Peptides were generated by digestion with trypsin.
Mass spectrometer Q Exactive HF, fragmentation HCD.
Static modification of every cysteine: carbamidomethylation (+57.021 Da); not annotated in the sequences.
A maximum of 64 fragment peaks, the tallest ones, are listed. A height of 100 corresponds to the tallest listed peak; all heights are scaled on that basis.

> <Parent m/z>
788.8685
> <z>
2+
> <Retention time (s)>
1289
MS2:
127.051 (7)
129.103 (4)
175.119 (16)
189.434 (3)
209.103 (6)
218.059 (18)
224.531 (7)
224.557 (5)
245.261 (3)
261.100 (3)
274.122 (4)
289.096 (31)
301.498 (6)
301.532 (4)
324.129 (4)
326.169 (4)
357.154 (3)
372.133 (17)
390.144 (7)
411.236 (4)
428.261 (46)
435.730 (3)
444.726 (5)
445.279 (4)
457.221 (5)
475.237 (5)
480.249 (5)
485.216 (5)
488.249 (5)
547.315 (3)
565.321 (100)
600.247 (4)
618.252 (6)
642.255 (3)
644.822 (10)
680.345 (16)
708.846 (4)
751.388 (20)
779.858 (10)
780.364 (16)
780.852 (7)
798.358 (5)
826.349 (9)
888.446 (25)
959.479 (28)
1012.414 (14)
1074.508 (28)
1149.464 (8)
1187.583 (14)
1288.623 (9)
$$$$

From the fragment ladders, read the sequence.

The precursor ion (m/z 788.8685, charge 2+) has a neutral mass of 1575.722 Da.

Reading from the C-terminal end, the y series starts at water plus a proton (19.018):
y1 175.119: +156.101 = R
y? 428.261: +253.142 = a gap consistent with P + R
y? 565.321: +137.060 = H
y? 680.345: +115.024 = D
y? 751.388: +71.043 = A
y? 888.446: +137.058 = H
y? 959.479: +71.033 = A
y? 1074.508: +115.029 = D
y? 1187.583: +113.075 = L/I
y? 1288.623: +101.040 = T
Delta (MH+ - last y): 288.11 = a gap consistent with C(+57.02) + K, or C(+57.02) + Q

From the N-terminus, the b series, with one proton (1.007) as its origin:
b2 218.059: +217.052 = a gap consistent with C(+57.02) + G
b3 289.096: +71.037 = A
b4 390.144: +101.048 = T
b6 618.252: +228.108 = a gap consistent with D + L/I, or E + V, or M + P
b8 826.349: +208.097 = a gap consistent with A + H
b? 1012.414: +186.065 = a gap consistent with W, or A + D, or E + G
b? 1149.464: +137.050 = H

What the steps support is (217.052 Da)ATLDAHADH(253.142 Da)R; they leave the rest open. Read L as L or I.

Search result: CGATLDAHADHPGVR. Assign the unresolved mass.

- C[Carbamidomethyl]G: calculated 217.052, observed 217.052
- PGV: calculated 253.143, observed 253.142
Calculated mass 1575.721 Da; observed 1575.722 Da.

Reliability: near certain, 99%
What each peak is: {"y1": 175.119, "internal AH": 209.103, "b2": 218.059, "a3": 261.100, "b3": 289.096, "internal DAH": 324.129, "b4-H2O": 372.133, "b4": 390.144, "y4-NH3": 411.236, "y4": 428.261, "y8²⁺": 444.726, "y9²⁺": 480.249, "b5-H2O": 485.216, "y5": 565.321, "b6-H2O": 600.247, "b6": 618.252, "y12²⁺": 644.822, "y6": 680.345, "y14²⁺": 708.846, "y7": 751.388, "precursor-H2O²⁺": 779.858, "precursor-NH3²⁺": 780.364, "a8": 798.358, "b8": 826.349, "y8": 888.446, "y9": 959.479, "b10": 1012.414, "y10": 1074.508, "b11": 1149.464, "y11": 1187.583, "y12": 1288.623}